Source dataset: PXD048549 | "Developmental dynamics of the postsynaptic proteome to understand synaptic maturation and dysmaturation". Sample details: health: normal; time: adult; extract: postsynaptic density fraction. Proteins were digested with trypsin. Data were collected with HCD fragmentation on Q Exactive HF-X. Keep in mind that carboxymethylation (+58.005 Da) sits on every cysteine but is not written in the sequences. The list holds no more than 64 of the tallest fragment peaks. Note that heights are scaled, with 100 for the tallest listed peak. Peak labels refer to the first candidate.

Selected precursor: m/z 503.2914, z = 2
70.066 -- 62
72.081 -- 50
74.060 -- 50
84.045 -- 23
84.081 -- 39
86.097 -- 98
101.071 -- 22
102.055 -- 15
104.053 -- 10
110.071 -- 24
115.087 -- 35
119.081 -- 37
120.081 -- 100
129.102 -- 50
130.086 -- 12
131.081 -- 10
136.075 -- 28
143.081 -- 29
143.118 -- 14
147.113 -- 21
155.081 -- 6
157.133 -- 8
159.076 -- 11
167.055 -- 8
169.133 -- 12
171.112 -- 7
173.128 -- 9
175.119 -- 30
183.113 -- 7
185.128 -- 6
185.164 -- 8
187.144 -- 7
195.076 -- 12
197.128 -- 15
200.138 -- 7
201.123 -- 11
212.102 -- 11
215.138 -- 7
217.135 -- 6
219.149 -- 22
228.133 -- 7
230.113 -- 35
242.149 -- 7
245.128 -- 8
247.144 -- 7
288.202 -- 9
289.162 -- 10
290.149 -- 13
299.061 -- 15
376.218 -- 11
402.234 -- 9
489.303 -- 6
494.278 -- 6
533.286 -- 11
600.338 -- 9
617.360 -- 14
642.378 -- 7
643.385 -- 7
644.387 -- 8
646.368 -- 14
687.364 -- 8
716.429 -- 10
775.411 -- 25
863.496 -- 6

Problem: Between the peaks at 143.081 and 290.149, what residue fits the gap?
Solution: Gap 147.068: phenylalanine (F), residue mass 147.068.

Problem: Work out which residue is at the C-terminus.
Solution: It is lysine (K).

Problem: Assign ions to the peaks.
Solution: y1 (147.113), y3 (376.218), y4 (489.303), y5 (617.360), y6 (716.429), y7 (863.496), b2 (143.081), b3 (290.149), y1-H2O (129.102), y1-NH3 (130.086), y5-NH3 (600.338), a2 (115.087), imm V (72.081), imm T (74.060), imm Q-NH3 (84.045), imm K-NH3 (84.081), imm L/I (86.097), imm Q (101.071), imm F (120.081)

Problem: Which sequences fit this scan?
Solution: AAFVQLTQK (secure)

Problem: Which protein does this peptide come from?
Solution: Zinc finger protein 365 (ZNF365, A0A2R8P3V0, Callithrix jacchus), residues 228 to 236.